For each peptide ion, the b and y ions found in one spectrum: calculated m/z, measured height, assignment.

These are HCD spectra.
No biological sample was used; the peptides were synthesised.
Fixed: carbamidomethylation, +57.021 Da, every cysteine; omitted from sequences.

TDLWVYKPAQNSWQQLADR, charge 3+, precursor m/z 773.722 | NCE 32
```text
* 175.1190 = 360 "y1"
* 217.0819 = 769 "b2"
* 290.1459 = 130 "y2"
* 330.1660 = 619 "b3"
* 361.1830 = 320 "y3"
* 474.2671 = 300 "y4"
* 516.2453 = 400 "b4"
* 602.3256 = 440 "y5"
* 615.3137 = 200 "b5"
* 623.3022 = 20 "y10++"
* 702.3513 = 50 "b12++"
* 707.3471 = 679 "y12++"
* 730.3842 = 559 "y6"
* 771.3946 = 480 "y13++"
* 778.3770 = 50 "b6"
* 852.9263 = 300 "y14++"
* 902.4604 = 330 "y15++"
* 916.4636 = 330 "y7"
* 995.5001 = 280 "y16++"
* 1003.4955 = 230 "y8"
* 1052.0421 = 30 "y17++"
* 1117.5385 = 240 "y9"
* 1202.6205 = 20 "b10"
* 1245.5970 = 80 "y10"
* 1316.6633 = 100 "b11"
* 1403.6954 = 30 "b12"
* 1413.6870 = 999 "y12"
* 1541.7819 = 30 "y13"
* 1704.8452 = 20 "y14"
```

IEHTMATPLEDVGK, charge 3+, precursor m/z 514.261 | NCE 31
```text
* 147.1128 = 90 "y1"
* 204.1343 = 230 "y2"
* 243.1339 = 60 "b2"
* 303.2027 = 300 "y3"
* 342.1627 = 20 "b6++"
* 379.2082 = 999 "y7++"
* 380.1928 = 90 "b3"
* 392.6866 = 50 "b7++"
* 418.2296 = 210 "y4"
* 429.7320 = 40 "y8++"
* 481.2405 = 140 "b4"
* 547.2722 = 490 "y5"
* 612.2810 = 130 "b5"
* 660.3563 = 490 "y6"
* 683.3181 = 390 "b6"
* 757.4091 = 949 "y7"
* 784.3658 = 180 "b7"
* 858.4567 = 40 "y8"
```

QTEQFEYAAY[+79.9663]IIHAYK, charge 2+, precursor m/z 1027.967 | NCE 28
```text
* 147.1128 = 100 "y1"
* 230.1135 = 80 "b2"
* 310.1761 = 110 "y2"
* 359.1561 = 220 "b3"
* 381.2133 = 360 "y3"
* 487.2147 = 110 "b4"
* 518.2722 = 539 "y4"
* 631.3562 = 80 "y5"
* 744.4403 = 200 "y6"
* 763.3257 = 60 "b6"
* 913.4135 = 70 "y14++"
* 987.4700 = 360 "y7"
* 1058.5071 = 639 "y8"
* 1129.5442 = 999 "y9"
* 1292.6075 = 779 "y10"
* 1421.6501 = 390 "y11"
* 1568.7185 = 350 "y12"
```

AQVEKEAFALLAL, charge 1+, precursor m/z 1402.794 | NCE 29
```text
* 200.1030 = 466 "b2"
* 299.1714 = 300 "b3"
* 428.2140 = 500 "b4"
* 556.3090 = 266 "b5"
* 685.3515 = 833 "b6"
* 756.3887 = 999 "b7"
* 903.4570 = 833 "b8"
* 974.4942 = 932 "b9"
* 1087.5782 = 966 "b10"
* 1200.6624 = 666 "b11"
* 1271.6995 = 333 "b12"
```

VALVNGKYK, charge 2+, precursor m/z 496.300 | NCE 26
```text
* 147.1128 = 270 "y1"
* 171.1128 = 709 "b2"
* 284.1969 = 509 "b3"
* 310.1761 = 80 "y2"
* 354.7056 = 40 "y6++"
* 383.2653 = 40 "b4"
* 411.2476 = 859 "y7++"
* 446.7662 = 639 "y8++"
* 495.2926 = 140 "y4"
* 609.3355 = 919 "y5"
* 708.4039 = 929 "y6"
* 821.4880 = 999 "y7"
* 892.5251 = 360 "y8"
```

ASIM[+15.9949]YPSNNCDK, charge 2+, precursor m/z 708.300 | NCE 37
```text
* 147.1128 = 40 "y1"
* 159.0764 = 40 "b2"
* 262.1397 = 60 "y2"
* 272.1605 = 180 "b3"
* 417.6742 = 80 "y7++"
* 419.1959 = 110 "b4"
* 422.1704 = 140 "y3"
* 536.2133 = 130 "y4"
* 650.2562 = 120 "y5"
* 737.2883 = 180 "y6"
* 834.3411 = 999 "y7"
* 997.4044 = 300 "y8"
* 1144.4398 = 50 "y9"
```

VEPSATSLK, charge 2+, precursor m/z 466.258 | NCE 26
```text
* 147.1128 = 20 "y1"
* 229.1183 = 330 "b2"
* 347.2289 = 20 "y3"
* 352.2029 = 999 "y7++"
* 448.2766 = 30 "y4"
* 519.3137 = 50 "y5"
* 606.3457 = 120 "y6"
* 703.3985 = 939 "y7"
* 832.4411 = 20 "y8"
```

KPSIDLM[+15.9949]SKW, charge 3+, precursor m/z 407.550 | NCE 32
```text
* 157.0972 = 86 "b3++"
* 205.0972 = 200 "y1"
* 226.1550 = 357 "b2"
* 313.1870 = 143 "b3"
* 333.1921 = 185 "y2"
* 420.2242 = 371 "y3"
* 426.2711 = 257 "b4"
* 541.2980 = 999 "b5"
* 567.2595 = 371 "y4"
* 654.3821 = 328 "b6"
```

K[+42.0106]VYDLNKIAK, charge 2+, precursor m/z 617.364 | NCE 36
```text
* 147.1128 = 200 "y1"
* 218.1499 = 250 "y2"
* 270.1812 = 509 "b2"
* 331.2340 = 130 "y3"
* 433.2445 = 90 "b3"
* 459.3289 = 160 "y4"
* 482.7767 = 60 "y8++"
* 548.2715 = 130 "b4"
* 573.3719 = 130 "y5"
* 661.3555 = 50 "b5"
* 686.4559 = 260 "y6"
* 775.3985 = 30 "b6"
* 801.4828 = 290 "y7"
* 903.4935 = 20 "b7"
* 964.5462 = 999 "y8"
* 1016.5775 = 50 "b8"
* 1063.6146 = 150 "y9"
* 1087.6146 = 20 "b9"
```

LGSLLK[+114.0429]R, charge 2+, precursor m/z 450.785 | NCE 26
```text
* 171.1128 = 290 "b2"
* 175.1190 = 120 "y1"
* 258.1448 = 220 "b3"
* 322.2161 = 40 "y4++"
* 365.7321 = 190 "y5++"
* 371.2289 = 60 "b4"
* 394.2429 = 110 "y6++"
* 417.2568 = 320 "y2"
* 484.3130 = 20 "b5"
* 530.3409 = 699 "y3"
* 643.4250 = 290 "y4"
* 726.4509 = 30 "b6"
* 730.4570 = 579 "y5"
* 787.4785 = 999 "y6"
```

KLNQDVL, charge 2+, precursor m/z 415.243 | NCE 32
```text
* 132.1019 = 639 "y1"
* 231.1703 = 30 "y2"
* 242.1863 = 80 "b2"
* 242.6475 = 40 "b4++"
* 300.1610 = 20 "b5++"
* 356.2292 = 110 "b3"
* 484.2878 = 130 "b4"
* 599.3148 = 999 "b5"
* 698.3832 = 340 "b6"
* 701.3828 = 100 "y6"
```

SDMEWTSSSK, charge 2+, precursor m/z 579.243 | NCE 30
```text
* 147.1128 = 240 "y1"
* 203.0663 = 330 "b2"
* 234.1448 = 60 "y2"
* 321.1768 = 100 "y3"
* 334.1067 = 150 "b3"
* 408.2089 = 240 "y4"
* 463.1493 = 120 "b4"
* 478.2131 = 90 "y8++"
* 509.2566 = 500 "y5"
* 695.3359 = 999 "y6"
* 824.3785 = 669 "y7"
* 955.4189 = 440 "y8"
* 1070.4459 = 50 "y9"
```

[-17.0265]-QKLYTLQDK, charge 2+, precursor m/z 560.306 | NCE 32
```text
* 147.1128 = 340 "y1"
* 240.1343 = 999 "b2"
* 262.1397 = 519 "y2"
* 353.2183 = 909 "b3"
* 390.1983 = 440 "y3"
* 503.2824 = 539 "y4"
* 504.7899 = 20 "y8++"
* 516.2817 = 350 "b4"
* 604.3301 = 989 "y5"
* 617.3293 = 80 "b5"
* 730.4134 = 60 "b6"
* 767.3934 = 929 "y6"
* 880.4775 = 519 "y7"
* 973.4989 = 60 "b8"
```

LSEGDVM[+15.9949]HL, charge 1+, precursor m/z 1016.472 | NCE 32
```text
* 269.1608 = 999 "y2"
* 416.1962 = 410 "y3"
* 502.2144 = 150 "b5"
* 515.2646 = 130 "y4"
* 601.2828 = 120 "b6"
* 630.2916 = 40 "y5"
* 687.3130 = 120 "y6"
* 748.3182 = 60 "b7"
* 816.3557 = 50 "y7"
* 885.3771 = 190 "b8"
* 903.3876 = 150 "y8"
```